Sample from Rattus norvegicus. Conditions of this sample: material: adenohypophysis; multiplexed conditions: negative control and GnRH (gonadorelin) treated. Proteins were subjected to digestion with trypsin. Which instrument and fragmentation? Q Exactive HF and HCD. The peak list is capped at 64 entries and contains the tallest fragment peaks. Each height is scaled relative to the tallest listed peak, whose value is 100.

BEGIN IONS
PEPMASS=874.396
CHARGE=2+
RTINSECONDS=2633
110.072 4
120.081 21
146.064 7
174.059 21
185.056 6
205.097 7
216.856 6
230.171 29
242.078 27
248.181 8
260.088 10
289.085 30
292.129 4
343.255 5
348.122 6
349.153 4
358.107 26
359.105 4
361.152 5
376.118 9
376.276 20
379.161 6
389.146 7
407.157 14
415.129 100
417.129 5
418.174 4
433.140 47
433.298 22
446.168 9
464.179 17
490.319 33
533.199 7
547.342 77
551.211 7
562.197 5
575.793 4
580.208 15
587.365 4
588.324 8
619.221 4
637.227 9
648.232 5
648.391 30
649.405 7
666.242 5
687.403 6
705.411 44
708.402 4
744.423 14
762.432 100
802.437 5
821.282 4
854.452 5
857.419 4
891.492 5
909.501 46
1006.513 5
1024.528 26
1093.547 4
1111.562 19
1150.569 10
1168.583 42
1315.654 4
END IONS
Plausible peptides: {"(ac)-MDSGFGSDFGGTGGGK(tmt)": 0.99}
Modified residues: acetylation on the N-terminus and a TMT 6/10/11-plex tag on K16; Elemental formula: C71[13C]4H111N18[15N]O27S; Monoisotopic mass: 1746.7722 Da; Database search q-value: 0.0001; Protein: Mitochondrial import inner membrane translocase subunit Tim13 (Timm13, P62076); Protein's organism: Rattus norvegicus; Precursor neutral mass: 1746.777 Da
Peak annotations:
- 120.081: imm F
- 146.064: a1
- 174.059: b1
- 205.097: int GF
- 230.171: tag ion
- 242.078: int DSG-H2O
- 260.088: int DSG
- 289.085: b2
- 292.129: int SGF
- 348.122: a3
- 349.153: int SGFG
- 358.107: b3-H2O
- 376.118: b3
- 376.276: y1
- 407.157: int DSGF
- 415.129: b4-H2O
- 433.140: b4
- 433.298: y2
- 490.319: y3
- 547.342: y4
- 562.197: b5-H2O
- 575.793: y11-H2O++
- 580.208: b5
- 619.221: b6-H2O
- 637.227: b6
- 648.391: y5
- 687.403: y6-H2O
- 705.411: y6
- 744.423: y7-H2O
- 762.432: y7
- 821.282: b8-H2O
- 891.492: y8-H2O
- 909.501: y8
- 1006.513: y9-H2O
- 1024.528: y9
- 1093.547: y10-H2O
- 1111.562: y10
- 1150.569: y11-H2O
- 1168.583: y11
- 1315.654: y12